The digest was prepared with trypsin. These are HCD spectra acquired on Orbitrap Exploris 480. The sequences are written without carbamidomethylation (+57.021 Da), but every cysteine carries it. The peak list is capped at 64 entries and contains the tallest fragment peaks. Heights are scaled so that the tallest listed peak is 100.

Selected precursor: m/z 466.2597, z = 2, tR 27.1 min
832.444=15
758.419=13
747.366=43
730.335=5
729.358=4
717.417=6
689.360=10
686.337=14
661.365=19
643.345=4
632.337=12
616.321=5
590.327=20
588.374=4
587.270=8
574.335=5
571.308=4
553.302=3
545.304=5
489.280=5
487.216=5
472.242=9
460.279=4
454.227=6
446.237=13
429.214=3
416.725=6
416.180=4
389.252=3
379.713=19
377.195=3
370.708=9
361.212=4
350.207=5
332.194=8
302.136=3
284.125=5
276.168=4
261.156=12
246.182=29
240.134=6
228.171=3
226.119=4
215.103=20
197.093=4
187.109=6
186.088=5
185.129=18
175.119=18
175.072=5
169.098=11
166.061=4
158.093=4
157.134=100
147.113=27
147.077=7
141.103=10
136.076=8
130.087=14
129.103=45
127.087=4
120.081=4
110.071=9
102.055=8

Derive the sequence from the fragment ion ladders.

At charge 2+, a precursor m/z of 466.2597 gives a neutral mass of 930.505 Da.

y ladder as read from the C-terminus, with water plus a proton (19.018) as the base:
y1 147.113: +128.095 = K
y2 246.182: +99.069 = V
y3 361.212: +115.030 = D
y4 460.279: +99.067 = V
y5 588.374: +128.095 = K
y6 717.417: +129.043 = E
y7 832.444: +115.027 = D
From the last y ion to the whole peptide (MH+): 99.07 = V

In the b series, reading runs from the N-terminus and begins at a proton (1.007):
b2 215.103: +214.096 = a gap (could be D + V, in either order)
b4 472.242: +257.139 = a gap (could be E + K, or R + T, in either order)
b5 571.308: +99.066 = V
b6 686.337: +115.029 = D
MH+ minus water minus the last b ion: 227.16 = a gap (could be K + V, in either order)

It matches VDEKVDVK, which is 930.502 Da by calculation.

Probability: 0.99
Fragment ions: {"y1": 147.113, "y2": 246.182, "y3": 361.212, "y4": 460.279, "y5": 588.374, "y6": 717.417, "y7": 832.444, "y7++": 416.725, "b2": 215.103, "b4": 472.242, "b5": 571.308, "b6": 686.337, "y1-H2O": 129.103, "y1-NH3": 130.087, "y2-H2O": 228.171, "y6-H2O++": 350.207, "b2-H2O": 197.093, "b4-H2O": 454.227, "b5-H2O": 553.302, "a2": 187.109, "imm. E": 102.055}